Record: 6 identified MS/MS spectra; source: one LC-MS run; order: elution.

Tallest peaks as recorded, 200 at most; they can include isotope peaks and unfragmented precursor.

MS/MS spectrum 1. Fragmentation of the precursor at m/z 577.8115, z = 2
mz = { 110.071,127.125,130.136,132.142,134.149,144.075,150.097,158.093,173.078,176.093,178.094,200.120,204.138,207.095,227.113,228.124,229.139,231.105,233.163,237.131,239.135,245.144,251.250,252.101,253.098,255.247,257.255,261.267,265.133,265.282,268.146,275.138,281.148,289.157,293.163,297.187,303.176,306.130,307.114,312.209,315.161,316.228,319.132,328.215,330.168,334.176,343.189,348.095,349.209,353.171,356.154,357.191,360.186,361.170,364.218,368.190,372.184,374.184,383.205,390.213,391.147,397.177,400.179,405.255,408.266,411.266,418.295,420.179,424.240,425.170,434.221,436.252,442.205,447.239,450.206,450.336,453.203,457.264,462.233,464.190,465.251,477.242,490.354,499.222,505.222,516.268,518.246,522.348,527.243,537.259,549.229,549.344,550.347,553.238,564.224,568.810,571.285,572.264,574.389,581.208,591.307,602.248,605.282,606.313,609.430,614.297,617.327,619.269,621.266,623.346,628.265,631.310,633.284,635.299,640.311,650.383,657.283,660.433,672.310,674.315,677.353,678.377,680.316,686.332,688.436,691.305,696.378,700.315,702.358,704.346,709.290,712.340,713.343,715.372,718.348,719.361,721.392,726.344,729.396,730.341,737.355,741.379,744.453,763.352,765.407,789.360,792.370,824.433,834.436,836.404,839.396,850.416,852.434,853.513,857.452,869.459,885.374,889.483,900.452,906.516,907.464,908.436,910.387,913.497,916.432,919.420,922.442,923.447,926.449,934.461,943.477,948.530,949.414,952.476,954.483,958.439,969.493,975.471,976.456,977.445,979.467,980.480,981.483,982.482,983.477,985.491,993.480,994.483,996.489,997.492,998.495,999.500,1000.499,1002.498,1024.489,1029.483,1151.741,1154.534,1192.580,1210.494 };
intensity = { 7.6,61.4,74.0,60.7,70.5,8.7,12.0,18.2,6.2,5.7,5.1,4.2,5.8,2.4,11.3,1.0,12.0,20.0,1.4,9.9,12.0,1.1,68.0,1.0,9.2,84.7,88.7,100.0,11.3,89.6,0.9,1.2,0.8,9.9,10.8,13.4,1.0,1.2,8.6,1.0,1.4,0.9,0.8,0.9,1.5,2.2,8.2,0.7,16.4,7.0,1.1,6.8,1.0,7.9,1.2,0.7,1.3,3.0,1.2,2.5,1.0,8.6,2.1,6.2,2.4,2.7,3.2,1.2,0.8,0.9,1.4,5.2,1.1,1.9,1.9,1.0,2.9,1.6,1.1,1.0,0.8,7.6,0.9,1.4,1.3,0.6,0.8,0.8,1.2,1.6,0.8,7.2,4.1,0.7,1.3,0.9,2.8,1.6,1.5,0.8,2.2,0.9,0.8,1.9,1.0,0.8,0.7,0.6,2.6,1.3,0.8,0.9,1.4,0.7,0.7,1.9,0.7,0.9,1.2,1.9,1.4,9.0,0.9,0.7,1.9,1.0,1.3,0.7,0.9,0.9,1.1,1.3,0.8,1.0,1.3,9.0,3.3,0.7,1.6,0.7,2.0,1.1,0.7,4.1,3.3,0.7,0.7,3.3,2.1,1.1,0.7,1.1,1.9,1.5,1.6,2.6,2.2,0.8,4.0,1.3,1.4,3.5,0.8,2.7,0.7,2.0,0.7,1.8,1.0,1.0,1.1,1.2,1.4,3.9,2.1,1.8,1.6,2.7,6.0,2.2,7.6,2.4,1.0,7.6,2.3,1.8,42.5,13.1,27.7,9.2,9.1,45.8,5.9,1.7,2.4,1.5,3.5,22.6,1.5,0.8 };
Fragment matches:
y(2) 303.176
y(3) 390.213
y(4) 477.242
y(6) 719.361
y(6)^2 360.186
b(1) 436.252
b(2) 549.344
b(3) 678.377
b(4) 765.407
b(5) 852.434
y(1)-NH3 158.093
b(5)-H2O 834.436
a(1) 408.266
a(3) 650.383
precursor-H2O^2 568.810
reporter 127.125
reporter 130.136
reporter 132.142
reporter 134.149
b(2) iso1 550.347
Top hit: (tmtpro)-MLESSQR
Probability: 0.90

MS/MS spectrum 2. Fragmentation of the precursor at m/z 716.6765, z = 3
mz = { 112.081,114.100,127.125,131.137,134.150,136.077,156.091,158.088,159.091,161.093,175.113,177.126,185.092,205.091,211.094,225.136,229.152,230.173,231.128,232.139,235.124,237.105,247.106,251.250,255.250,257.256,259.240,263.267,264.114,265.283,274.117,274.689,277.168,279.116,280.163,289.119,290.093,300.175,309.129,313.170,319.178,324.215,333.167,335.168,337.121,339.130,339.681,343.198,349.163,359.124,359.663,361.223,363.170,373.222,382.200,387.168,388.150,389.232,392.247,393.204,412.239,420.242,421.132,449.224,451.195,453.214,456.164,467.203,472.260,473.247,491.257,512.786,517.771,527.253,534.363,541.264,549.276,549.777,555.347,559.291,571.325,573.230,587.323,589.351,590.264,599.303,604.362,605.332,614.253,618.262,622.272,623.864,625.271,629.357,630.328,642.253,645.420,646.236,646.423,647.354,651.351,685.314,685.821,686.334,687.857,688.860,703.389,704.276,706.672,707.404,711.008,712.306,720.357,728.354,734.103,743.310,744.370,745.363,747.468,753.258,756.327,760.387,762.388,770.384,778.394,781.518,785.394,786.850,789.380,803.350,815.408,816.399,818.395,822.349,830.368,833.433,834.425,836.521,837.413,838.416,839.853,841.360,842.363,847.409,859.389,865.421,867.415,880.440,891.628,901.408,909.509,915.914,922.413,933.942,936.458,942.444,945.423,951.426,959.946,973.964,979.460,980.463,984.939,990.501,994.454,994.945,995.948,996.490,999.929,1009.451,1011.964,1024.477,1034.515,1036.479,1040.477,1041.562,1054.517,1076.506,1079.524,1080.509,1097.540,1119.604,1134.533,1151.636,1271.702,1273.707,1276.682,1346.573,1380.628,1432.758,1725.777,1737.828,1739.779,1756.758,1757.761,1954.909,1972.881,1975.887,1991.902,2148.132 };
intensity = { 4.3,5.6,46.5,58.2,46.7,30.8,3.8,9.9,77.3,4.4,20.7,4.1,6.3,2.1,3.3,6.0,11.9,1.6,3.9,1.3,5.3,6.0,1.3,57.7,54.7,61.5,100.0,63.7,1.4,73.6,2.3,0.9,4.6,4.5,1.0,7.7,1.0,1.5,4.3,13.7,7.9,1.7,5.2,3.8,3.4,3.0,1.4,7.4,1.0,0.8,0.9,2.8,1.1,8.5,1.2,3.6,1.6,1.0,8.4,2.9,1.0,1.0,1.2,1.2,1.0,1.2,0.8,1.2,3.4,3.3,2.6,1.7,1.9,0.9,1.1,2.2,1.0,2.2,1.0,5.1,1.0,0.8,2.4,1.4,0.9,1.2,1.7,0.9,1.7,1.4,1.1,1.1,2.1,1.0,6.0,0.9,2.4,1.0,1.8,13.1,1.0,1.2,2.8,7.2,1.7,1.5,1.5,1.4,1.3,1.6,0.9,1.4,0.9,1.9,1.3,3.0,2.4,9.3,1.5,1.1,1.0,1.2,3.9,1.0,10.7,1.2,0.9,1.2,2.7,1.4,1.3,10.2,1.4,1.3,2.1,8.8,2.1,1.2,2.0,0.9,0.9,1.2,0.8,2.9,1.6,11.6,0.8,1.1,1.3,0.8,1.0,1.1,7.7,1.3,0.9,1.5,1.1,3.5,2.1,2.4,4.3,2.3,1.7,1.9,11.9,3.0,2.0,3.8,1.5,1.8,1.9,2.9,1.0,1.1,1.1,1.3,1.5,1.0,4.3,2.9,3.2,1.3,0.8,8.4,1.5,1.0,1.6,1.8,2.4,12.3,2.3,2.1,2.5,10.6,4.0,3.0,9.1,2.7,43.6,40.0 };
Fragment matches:
y(6) 647.354
y(7) 762.388
y(8) 833.433
y(9) 996.490
y(10) 1097.540
y(10)^2 549.276
y(12)^2 685.821
y(14)^2 786.850
y(15)^2 830.368
y(16) 1756.758
b(1) 392.247
b(5) 778.394
b(6) 865.421
y(4)-NH3 472.260
y(5)-NH3 559.291
y(6)-H2O 629.357
y(6)-NH3 630.328
y(7)-H2O 744.370
y(7)-NH3 745.363
y(8)-H2O 815.408
y(8)-NH3 816.399
y(9)-NH3 979.460
y(10)-H2O 1079.524
y(10)-NH3 1080.509
y(16)-NH3 1739.779
b(5)-H2O 760.387
b(6)-H2O 847.409
b(8)-H2O 1134.533
precursor-NH3^3 711.008
int. WTY 451.195
imm. Y 136.077
imm. W 159.091
reporter 127.125
reporter 131.137
reporter 134.150
y(9)-NH3 iso1 980.463
y(16) iso1 1757.761
Top hit: (tmtpro)-SPSSDSWTYADASTGRR
Probability: 0.99

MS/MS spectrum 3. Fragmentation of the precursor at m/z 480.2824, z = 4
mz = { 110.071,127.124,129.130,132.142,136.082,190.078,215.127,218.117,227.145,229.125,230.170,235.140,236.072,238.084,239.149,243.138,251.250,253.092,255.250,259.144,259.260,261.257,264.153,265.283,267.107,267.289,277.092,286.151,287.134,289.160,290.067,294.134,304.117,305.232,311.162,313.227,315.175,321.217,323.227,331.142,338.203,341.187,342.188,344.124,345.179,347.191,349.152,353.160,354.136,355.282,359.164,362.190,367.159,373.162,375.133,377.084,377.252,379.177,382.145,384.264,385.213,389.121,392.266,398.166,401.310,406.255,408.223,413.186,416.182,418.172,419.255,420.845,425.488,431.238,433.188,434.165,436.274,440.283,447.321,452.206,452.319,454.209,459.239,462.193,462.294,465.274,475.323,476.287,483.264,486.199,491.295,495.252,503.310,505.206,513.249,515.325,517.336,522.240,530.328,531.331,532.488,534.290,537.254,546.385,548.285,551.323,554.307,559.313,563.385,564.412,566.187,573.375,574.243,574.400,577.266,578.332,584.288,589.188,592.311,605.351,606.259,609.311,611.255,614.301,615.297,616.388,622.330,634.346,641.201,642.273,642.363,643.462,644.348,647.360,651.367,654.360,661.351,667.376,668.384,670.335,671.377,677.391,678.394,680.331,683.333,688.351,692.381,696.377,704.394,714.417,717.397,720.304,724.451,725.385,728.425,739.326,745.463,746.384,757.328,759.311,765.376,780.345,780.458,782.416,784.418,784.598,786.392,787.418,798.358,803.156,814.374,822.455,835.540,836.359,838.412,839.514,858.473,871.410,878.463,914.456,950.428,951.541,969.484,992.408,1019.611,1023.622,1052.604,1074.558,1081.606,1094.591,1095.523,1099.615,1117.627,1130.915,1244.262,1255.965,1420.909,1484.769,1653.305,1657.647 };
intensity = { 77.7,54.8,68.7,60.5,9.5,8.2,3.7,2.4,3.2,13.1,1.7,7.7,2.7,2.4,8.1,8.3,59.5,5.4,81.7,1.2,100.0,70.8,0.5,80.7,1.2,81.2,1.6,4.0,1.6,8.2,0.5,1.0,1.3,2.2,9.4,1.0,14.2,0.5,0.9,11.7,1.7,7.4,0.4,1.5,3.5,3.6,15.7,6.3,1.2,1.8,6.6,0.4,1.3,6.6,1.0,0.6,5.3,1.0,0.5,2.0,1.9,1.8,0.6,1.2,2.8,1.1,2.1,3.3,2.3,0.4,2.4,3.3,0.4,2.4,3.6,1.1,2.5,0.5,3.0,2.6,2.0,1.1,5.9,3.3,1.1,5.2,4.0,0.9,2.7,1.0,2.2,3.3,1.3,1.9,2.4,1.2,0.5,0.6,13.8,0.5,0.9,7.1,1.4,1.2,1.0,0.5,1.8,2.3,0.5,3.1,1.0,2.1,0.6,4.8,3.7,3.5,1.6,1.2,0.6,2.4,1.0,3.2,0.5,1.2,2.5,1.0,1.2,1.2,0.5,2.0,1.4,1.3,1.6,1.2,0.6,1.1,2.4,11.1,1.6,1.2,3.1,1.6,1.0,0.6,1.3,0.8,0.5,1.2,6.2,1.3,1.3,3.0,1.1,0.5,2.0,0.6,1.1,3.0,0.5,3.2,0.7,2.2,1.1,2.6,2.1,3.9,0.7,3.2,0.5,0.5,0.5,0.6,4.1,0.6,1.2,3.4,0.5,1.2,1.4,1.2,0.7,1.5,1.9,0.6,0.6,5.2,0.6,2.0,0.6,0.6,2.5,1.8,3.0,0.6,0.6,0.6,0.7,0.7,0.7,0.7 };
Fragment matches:
y(4) 530.328
y(5) 667.376
y(6) 782.416
b(1) 419.255
b(2) 534.290
b(3) 647.360
b(4) 704.394
y(3)-NH3 384.264
y(6)-NH3 765.376
imm. H 110.071
reporter 127.124
reporter 129.130
reporter 132.142
y(4) iso1 531.331
y(5) iso1 668.384
Top hit: (tmtpro)-NDLGK(tmtpro)DHEILR
Probability: 0.90

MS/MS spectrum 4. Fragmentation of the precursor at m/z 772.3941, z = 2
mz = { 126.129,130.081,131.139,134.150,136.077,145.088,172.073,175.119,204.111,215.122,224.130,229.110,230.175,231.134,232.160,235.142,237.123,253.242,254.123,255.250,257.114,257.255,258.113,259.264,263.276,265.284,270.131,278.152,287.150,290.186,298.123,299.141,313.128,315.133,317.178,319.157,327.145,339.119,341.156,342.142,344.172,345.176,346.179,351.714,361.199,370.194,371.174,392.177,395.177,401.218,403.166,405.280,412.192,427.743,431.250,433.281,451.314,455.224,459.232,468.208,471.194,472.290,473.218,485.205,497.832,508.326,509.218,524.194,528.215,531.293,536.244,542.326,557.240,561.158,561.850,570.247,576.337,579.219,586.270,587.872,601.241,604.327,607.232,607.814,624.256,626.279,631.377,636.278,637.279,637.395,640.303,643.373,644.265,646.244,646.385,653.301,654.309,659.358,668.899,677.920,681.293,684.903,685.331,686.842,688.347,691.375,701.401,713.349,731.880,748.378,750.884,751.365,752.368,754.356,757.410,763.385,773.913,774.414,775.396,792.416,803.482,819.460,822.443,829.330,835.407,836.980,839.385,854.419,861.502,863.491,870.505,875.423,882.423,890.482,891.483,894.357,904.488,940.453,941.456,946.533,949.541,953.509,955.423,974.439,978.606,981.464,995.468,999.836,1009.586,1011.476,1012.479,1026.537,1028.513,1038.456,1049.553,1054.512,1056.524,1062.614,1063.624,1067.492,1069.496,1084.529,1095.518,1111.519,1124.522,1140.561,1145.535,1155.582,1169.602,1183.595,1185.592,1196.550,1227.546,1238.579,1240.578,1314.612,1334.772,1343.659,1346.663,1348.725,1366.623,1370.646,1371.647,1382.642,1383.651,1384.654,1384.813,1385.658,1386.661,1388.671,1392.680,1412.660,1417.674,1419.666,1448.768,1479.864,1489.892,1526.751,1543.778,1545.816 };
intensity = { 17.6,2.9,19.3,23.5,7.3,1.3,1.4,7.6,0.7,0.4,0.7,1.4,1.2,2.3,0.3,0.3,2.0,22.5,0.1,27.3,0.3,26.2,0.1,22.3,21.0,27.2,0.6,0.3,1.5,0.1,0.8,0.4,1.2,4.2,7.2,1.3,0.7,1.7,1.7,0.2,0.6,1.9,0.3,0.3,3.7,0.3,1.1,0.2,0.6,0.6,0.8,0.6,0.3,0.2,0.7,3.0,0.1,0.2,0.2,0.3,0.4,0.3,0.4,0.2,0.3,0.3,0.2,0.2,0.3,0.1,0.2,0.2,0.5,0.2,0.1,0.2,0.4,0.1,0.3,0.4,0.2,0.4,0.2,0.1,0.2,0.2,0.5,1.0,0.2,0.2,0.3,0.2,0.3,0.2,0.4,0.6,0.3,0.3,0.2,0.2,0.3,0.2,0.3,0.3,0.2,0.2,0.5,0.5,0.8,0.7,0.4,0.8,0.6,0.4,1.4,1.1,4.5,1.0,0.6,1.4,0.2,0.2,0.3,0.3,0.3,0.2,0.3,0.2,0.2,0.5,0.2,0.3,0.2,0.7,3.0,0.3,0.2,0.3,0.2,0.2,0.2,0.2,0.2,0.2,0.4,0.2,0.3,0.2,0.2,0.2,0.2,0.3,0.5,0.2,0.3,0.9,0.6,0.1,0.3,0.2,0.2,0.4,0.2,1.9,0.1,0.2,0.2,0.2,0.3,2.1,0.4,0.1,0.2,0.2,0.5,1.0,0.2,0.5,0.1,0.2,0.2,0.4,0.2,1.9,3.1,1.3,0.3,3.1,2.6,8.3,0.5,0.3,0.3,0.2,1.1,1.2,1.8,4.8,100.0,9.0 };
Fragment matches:
y(1) 175.119
y(2) 361.199
y(4) 653.301
y(7) 940.453
y(9) 1111.519
b(4) 691.375
b(5) 792.416
b(6) 891.483
b(8) 1183.595
y(2)-NH3 344.172
y(3)-NH3 473.218
y(4)-NH3 636.278
y(6)-H2O 835.407
b(2)-H2O 472.290
b(5)-NH3 775.396
a(1) 405.280
a(3) 576.337
a(6) 863.491
precursor-H2O^2 763.385
precursor 1543.778
imm. Y 136.077
reporter 126.129
reporter 131.139
reporter 134.150
y(4)-NH3 iso1 637.279
y(4) iso1 654.309
y(7) iso1 941.456
Top hit: (tmtpro)-QGNSTVYEWR
Probability: 0.90

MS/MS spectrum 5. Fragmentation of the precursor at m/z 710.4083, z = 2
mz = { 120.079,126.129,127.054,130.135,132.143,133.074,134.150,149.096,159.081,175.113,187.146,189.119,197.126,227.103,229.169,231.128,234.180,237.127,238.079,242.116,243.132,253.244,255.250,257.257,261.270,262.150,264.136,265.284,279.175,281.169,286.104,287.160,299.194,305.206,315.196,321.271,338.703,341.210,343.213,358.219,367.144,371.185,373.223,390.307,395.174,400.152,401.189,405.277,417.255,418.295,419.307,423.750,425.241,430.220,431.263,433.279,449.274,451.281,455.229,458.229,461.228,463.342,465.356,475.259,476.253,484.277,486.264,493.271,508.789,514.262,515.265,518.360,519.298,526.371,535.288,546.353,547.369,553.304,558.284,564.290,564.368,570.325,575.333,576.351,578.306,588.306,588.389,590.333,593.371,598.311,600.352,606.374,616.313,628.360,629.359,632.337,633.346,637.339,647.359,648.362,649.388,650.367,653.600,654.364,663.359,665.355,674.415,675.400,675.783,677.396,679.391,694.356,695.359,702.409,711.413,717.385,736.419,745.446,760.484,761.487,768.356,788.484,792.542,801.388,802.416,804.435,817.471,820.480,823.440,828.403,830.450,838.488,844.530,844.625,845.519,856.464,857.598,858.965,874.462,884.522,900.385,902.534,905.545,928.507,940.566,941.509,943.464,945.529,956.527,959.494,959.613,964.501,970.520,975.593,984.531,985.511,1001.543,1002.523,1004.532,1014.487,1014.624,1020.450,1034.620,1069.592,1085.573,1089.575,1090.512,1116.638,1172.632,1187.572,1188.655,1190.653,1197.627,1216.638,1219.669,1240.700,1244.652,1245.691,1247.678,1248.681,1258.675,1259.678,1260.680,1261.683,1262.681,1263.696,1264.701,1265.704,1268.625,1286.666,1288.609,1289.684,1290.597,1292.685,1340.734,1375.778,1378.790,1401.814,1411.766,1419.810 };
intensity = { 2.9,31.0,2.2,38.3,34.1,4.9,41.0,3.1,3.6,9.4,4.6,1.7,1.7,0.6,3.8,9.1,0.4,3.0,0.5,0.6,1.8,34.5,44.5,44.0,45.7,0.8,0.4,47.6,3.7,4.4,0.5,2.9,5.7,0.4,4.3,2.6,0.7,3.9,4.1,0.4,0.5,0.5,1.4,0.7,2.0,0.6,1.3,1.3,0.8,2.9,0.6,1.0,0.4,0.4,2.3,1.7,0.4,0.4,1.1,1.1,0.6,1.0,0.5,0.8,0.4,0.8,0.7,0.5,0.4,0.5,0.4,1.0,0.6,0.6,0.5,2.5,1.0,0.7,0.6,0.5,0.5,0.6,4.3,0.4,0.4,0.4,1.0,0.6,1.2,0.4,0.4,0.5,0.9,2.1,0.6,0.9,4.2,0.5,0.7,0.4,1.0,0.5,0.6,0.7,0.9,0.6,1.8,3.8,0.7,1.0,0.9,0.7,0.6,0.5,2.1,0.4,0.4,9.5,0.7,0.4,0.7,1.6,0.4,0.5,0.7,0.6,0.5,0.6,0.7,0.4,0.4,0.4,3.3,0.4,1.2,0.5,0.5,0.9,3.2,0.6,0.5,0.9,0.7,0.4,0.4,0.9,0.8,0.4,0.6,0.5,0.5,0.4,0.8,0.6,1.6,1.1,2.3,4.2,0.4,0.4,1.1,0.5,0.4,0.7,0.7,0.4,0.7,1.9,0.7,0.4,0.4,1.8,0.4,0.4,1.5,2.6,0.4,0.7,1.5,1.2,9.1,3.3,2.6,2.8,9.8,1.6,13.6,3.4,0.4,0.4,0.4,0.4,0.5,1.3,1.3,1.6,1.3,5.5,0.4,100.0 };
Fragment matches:
y(6) 632.337
y(8) 874.462
y(9) 1002.523
b(1) 418.295
b(2) 546.353
b(3) 675.400
b(4) 788.484
b(5) 845.519
b(6) 902.534
b(8) 1116.638
b(9) 1245.691
y(5)-NH3 558.284
y(8)-H2O 856.464
y(9)-NH3 985.511
b(6)-H2O 884.522
a(1) 390.307
a(2) 518.360
a(4) 760.484
precursor 1419.810
reporter 126.129
reporter 130.135
reporter 132.143
reporter 134.150
a(4) iso1 761.487
Top hit: (tmtpro)-LQELGGTLER
Probability: 0.90

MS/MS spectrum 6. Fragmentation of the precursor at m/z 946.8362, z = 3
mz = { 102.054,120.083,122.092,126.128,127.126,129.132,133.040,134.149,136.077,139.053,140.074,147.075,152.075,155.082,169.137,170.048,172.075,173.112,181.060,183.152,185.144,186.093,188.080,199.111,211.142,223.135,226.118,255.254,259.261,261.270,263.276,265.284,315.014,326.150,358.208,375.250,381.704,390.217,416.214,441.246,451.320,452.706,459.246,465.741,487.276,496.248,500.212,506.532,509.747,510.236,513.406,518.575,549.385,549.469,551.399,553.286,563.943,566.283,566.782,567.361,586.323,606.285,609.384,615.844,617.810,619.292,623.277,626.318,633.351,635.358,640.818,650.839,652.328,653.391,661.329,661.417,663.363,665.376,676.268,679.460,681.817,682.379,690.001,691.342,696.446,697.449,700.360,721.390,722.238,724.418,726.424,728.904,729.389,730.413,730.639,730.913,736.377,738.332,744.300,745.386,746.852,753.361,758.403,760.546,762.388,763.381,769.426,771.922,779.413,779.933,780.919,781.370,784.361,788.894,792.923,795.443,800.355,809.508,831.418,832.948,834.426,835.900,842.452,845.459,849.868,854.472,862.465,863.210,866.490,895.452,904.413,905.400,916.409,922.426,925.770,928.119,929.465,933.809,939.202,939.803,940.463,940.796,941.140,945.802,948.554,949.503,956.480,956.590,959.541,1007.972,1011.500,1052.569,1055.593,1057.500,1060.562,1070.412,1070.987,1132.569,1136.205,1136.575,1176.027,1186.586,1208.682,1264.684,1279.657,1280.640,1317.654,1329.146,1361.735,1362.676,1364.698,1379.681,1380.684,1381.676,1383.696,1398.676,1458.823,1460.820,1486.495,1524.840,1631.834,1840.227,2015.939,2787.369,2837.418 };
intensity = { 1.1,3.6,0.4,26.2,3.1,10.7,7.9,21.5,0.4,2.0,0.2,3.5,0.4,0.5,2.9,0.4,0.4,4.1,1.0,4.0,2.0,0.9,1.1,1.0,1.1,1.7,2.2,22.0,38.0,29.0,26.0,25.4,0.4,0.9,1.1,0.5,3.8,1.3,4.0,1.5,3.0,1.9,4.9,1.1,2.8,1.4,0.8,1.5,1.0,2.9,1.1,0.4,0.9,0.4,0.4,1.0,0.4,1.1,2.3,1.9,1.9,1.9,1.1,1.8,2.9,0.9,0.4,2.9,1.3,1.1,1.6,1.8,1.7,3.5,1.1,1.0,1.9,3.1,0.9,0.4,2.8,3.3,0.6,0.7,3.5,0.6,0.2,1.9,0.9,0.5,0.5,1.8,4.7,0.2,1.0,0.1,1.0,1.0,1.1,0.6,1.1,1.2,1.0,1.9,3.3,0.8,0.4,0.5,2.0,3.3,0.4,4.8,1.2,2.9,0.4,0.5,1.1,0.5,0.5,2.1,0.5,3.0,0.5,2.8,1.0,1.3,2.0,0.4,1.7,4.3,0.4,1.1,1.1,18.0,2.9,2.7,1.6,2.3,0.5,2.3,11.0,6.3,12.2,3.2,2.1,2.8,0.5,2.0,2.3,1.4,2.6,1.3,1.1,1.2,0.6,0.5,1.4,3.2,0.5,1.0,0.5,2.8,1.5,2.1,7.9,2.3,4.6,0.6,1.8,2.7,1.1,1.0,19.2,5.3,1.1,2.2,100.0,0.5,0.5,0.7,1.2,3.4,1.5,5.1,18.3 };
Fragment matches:
y(1) 451.320
y(9) 1264.684
y(10) 1361.735
y(11) 1458.823
b(4) 633.351
b(5) 762.388
b(6) 922.426
b(8) 1132.569
b(10) 1380.684
b(13) 1631.834
y(3)-NH3 661.417
y(11)-NH3^2 721.390
y(12)-NH3^2 771.922
y(13)-NH3^2 845.459
b(6)-H2O 904.413
b(10)-H2O 1362.676
precursor-NH3^3 941.140
imm. E 102.054
imm. F 120.083
reporter 126.128
reporter 127.126
reporter 129.132
reporter 134.149
b(10) iso1 1381.676
Top hit: (tmtpro)-AAGEEC(cam)PLFTPPGGETLEQVK(tmtpro)
Probability: 0.90

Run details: Organism: Cricetulus griseus. The peptides come from proteins digested with trypsin. Source instrument: timsTOF Pro.